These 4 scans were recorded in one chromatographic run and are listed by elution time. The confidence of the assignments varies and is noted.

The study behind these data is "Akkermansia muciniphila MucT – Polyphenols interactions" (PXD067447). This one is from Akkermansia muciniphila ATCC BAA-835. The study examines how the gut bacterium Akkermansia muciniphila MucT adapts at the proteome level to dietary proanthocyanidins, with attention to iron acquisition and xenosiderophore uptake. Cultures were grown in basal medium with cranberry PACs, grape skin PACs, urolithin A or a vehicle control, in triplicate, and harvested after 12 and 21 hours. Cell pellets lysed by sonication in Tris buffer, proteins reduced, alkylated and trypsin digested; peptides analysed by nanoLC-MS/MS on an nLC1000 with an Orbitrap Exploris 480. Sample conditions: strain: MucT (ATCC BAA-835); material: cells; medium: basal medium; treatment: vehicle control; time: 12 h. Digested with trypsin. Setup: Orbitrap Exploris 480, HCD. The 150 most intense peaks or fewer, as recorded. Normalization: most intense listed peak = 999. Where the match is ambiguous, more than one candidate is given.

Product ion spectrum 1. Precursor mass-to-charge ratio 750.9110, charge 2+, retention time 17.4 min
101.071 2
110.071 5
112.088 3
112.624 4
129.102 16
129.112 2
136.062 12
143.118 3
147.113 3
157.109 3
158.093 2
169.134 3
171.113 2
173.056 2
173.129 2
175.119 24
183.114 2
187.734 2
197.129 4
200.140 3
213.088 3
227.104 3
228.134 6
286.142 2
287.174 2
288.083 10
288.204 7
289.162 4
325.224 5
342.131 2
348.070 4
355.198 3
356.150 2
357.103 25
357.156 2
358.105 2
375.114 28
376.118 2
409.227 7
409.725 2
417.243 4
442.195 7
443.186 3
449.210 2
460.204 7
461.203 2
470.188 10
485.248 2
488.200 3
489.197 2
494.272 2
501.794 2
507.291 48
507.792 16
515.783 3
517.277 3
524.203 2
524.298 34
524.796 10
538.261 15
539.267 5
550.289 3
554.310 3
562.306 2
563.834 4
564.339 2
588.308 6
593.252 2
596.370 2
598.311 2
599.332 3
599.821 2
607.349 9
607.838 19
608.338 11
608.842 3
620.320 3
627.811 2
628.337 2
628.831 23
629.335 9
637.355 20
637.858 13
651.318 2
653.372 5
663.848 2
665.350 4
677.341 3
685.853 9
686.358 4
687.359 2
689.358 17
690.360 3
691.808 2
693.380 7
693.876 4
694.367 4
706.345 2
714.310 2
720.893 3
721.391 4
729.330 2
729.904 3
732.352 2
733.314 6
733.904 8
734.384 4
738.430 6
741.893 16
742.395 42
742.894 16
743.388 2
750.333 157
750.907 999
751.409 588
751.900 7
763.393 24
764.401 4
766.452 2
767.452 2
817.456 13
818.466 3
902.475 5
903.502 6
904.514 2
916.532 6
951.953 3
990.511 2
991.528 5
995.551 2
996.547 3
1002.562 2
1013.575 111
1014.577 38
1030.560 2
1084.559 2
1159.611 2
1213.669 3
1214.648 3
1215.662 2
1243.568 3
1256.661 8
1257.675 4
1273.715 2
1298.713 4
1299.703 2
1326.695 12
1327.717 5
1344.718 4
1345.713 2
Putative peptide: GLDPDVHIVHGNVK via the M+1 peak - fair, 65% / something unlisted - speculative, 35%
Peaks accounted for: prec-NH3(2+) M+1 = 742.395, y11(2+) = 607.838, prec-NH3(2+) M+2 = 742.894, y1-H2O = 129.102, prec-NH3(2+) = 741.893, y11(2+) M+1 = 608.338, y8 = 903.502, immonium H = 110.071, y6 = 653.372, y4 = 417.243, y12(2+) = 665.350, b13(2+) = 677.341, a2 = 143.118, y11-NH3(2+) = 599.332, y1 = 147.113, y5 = 554.310, y11 = 1214.648, y11(2+) M+2 = 608.842, y11 M+1 = 1215.662, b12(2+) = 627.811, b2 = 171.113, b3 = 286.142, y9(2+) = 501.794, y7 = 766.452, y7 M+1 = 767.452

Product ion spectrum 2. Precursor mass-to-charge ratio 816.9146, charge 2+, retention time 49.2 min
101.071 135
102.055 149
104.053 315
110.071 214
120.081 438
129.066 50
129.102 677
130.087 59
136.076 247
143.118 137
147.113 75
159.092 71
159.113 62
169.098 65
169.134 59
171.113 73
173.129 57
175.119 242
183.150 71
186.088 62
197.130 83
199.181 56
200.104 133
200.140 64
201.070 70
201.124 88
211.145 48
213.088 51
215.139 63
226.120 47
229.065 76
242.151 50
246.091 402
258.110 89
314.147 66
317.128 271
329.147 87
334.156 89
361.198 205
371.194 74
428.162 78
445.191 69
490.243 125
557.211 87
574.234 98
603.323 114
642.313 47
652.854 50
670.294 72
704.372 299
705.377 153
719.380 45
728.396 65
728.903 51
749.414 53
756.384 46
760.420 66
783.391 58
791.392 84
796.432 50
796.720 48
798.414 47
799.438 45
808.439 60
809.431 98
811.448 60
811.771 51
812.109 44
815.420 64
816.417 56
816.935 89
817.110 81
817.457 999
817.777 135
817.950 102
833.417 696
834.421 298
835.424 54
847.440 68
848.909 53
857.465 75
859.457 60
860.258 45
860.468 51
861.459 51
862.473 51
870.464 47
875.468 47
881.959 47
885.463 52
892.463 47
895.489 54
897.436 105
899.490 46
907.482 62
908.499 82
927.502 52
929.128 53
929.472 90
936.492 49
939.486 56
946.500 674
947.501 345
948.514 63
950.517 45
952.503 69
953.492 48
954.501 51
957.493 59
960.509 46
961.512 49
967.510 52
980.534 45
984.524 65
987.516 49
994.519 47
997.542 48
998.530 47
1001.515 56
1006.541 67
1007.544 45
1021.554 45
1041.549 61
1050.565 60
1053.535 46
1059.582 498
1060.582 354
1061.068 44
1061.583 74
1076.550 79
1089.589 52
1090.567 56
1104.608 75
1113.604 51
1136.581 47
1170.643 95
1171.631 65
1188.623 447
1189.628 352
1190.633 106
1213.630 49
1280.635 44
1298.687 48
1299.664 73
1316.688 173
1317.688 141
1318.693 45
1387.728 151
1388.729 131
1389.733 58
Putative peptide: MNAQELIETLEWR - good, 90%
Molecular formula: C71H113N19O23S | Explained intensity: 49% | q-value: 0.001
Peaks accounted for: y6 = 833.417, y7 = 946.500, y8 = 1059.582, y9 = 1188.623, b2 = 246.091, y8 M+1 = 1060.582, y9 M+1 = 1189.628, y7 M+1 = 947.501, immonium M = 104.053, y5 = 704.372, y6 M+1 = 834.421, b3 = 317.128, y1 = 175.119, y2 = 361.198, y10 = 1316.688, y5 M+1 = 705.377, y11 = 1387.728, immonium E = 102.055, y10 M+1 = 1317.688, immonium Q = 101.071, internal AQ = 200.104, y11 M+1 = 1388.729, y3 = 490.243, y4 = 603.323, y9 M+2 = 1190.633, b5 = 574.234, y7-NH3 = 929.472, internal QE = 258.110, internal AQE = 329.147, internal TL-H2O = 197.130, b4-NH3 = 428.162, b2-NH3 = 229.065, internal QEL = 371.194, y8 M+2 = 1061.583, y10-NH3 = 1299.664, b6-NH3 = 670.294, immonium W = 159.092, b4 = 445.191, internal NAQ = 314.147, internal TL = 215.139, internal NA = 186.088, y11 M+2 = 1389.733, y6 M+2 = 835.424, y10-H2O = 1298.687, y10 M+2 = 1318.693

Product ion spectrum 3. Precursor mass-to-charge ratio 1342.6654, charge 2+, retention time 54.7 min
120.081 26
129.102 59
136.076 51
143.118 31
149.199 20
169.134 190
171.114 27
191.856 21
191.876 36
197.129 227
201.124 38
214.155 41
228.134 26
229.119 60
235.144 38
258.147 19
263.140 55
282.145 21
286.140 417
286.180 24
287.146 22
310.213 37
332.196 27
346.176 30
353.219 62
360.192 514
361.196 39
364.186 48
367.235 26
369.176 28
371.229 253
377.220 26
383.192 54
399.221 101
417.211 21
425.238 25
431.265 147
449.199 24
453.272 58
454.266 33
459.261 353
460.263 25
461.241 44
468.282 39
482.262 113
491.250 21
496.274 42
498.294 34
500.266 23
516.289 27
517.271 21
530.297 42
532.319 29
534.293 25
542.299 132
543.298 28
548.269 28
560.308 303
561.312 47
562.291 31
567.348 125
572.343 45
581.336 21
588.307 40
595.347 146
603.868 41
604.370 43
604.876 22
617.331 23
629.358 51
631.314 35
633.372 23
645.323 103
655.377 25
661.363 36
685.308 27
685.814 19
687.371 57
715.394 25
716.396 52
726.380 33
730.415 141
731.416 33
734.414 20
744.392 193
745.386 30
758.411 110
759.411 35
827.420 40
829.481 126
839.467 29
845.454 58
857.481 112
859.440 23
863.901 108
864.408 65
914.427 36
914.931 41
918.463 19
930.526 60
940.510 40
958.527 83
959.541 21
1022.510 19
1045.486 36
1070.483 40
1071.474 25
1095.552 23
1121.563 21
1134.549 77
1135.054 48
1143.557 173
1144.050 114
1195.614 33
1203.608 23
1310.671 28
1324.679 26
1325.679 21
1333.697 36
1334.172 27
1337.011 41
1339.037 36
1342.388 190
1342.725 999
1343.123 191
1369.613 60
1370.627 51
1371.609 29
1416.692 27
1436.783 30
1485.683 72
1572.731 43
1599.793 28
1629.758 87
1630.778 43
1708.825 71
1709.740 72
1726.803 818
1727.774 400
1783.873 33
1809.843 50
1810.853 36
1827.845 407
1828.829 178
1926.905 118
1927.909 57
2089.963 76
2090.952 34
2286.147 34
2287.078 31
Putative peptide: LDGLPVYVTPGSCGLGT[-18.0106]LSM[+15.9949]FLNTCK - speculative, 15% / LDGLPVYVTPGSCGLGTLSM[+15.9949]FLNT[-18.0106]CK - speculative, 10% / LDGLPVYVTPGSCGLGTLS[-18.0106]M[+15.9949]FLNTCK - speculative, 5% / something unlisted - fair, 70%
The doubt is over which residue is modified.
Peaks accounted for under the best match: y17 = 1726.803, internal PVY = 360.192, b3 = 286.140, y18 = 1827.845, internal PVYV = 459.261, internal PVYVT = 560.308, a4 = 371.229, y22(2+) = 1143.557, b6 = 595.347, a7 = 730.415, a8 = 829.481, a6 = 567.348, y19 = 1926.905, y22(2+) M+1 = 1144.050, b8 = 857.481, b7 = 758.411, y17(2+) = 863.901, b4 = 399.221, y16 = 1629.758, b9 = 958.527, y22-H2O(2+) = 1134.549, y20 = 2089.963, y14 = 1485.683, y17(2+) M+1 = 864.408, b2 = 229.119, a9 = 930.526, y1-H2O = 129.102, y19 M+1 = 1927.909, internal DGLP = 383.192, immonium Y = 136.076, y18-H2O = 1809.843, internal YVT = 364.186, y22-H2O(2+) M+1 = 1135.054, internal PVYVT M+1 = 561.312, internal YVTP = 461.241, y15 = 1572.731, b5 = 496.274, y18(2+) M+1 = 914.931, b9-H2O = 940.510, a5 = 468.282, internal PVY M+1 = 361.196, a2 = 201.124, internal LPV = 310.213, y20(2+) = 1045.486, y18(2+) = 914.427, y18-H2O M+1 = 1810.853, b7 M+1 = 759.411, y20 M+1 = 2090.952, a7 M+1 = 731.416, internal YVT-H2O = 346.176, b8-H2O = 839.467, prec-CH4SO(2+) = 1310.671, prec-NH3(2+) = 1334.172, internal GLG = 228.134, internal GLPV = 367.235, immonium F = 120.081, internal PVYV M+1 = 460.263, b3 M+1 = 287.146, a3 = 258.147

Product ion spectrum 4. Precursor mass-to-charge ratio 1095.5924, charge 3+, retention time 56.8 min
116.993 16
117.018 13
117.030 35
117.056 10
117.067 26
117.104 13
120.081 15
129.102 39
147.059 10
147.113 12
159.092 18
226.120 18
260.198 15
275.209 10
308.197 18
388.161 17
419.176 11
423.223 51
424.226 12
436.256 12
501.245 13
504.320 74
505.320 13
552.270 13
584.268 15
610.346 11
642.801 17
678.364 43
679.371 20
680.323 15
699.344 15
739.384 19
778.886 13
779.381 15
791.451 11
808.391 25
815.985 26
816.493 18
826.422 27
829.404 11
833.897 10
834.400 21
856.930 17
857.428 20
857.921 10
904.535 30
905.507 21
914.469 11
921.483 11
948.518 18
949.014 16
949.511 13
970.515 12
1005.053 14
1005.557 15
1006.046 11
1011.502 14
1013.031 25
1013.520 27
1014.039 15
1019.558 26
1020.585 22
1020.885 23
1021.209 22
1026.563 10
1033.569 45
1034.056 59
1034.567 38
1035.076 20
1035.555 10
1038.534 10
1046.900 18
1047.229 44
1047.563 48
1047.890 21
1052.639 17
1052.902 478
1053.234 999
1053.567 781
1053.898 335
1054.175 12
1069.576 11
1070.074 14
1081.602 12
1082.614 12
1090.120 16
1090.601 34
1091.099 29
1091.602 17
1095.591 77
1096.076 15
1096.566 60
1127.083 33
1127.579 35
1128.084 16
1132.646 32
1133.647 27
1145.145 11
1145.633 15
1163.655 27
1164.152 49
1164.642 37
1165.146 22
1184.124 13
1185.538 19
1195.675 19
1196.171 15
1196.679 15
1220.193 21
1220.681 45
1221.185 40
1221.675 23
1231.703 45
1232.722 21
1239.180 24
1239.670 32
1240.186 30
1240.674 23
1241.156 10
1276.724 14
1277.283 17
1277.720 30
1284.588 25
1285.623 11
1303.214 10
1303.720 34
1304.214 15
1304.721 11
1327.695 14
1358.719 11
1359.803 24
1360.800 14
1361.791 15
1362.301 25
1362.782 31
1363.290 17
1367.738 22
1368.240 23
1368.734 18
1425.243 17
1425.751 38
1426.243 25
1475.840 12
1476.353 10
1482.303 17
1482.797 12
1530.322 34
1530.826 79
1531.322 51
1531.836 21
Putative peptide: GAPPLDEQSTSTEVLETGIKVIDLIC[+71.0371]PFLK - good, 90%
Molecular formula: C147H242N34O48S | Explained intensity: 64% | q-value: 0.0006
Peaks accounted for: y28(3+) M+1 = 1053.234, y28(3+) M+2 = 1053.567, y28(3+) = 1052.902, y28(3+) M+3 = 1053.898, y27(2+) M+1 = 1530.826, prec(3+) = 1095.591, y4 = 504.320, internal PPLD = 423.223, y27(2+) M+2 = 1531.322, y10 = 1231.703, y5 = 678.364, y1-H2O = 129.102, y25(2+) M+1 = 1425.751, y27(2+) = 1530.322, y9 = 1132.646, y7 = 904.535, y9 M+1 = 1133.647, y8 = 1019.558, y14(2+) = 815.985, y25(2+) M+2 = 1426.243, b8 = 808.391, y11 = 1359.803, y22(2+) = 1239.180, y24(2+) M+1 = 1368.240, y24(2+) = 1367.738, y27(2+) M+3 = 1531.836, y5 M+1 = 679.371, y21(2+) = 1195.675, b3 = 226.120, y24(2+) M+2 = 1368.734, internal PPL = 308.197, y14(2+) M+1 = 816.493, y25(2+) = 1425.243, y21(2+) M+2 = 1196.679, y2 = 260.198, y21(2+) M+1 = 1196.171, immonium F = 120.081, b7 = 680.323, y11 M+1 = 1360.800, internal PPLDE = 552.270, y4 M+1 = 505.320, y1 = 147.113, b5 = 436.256, internal PPLD M+1 = 424.226, y6 = 791.451, internal C[+71.0371]PF = 419.176, y24-H2O(2+) = 1358.719, y20(2+) = 1145.145, y23(2+) = 1303.214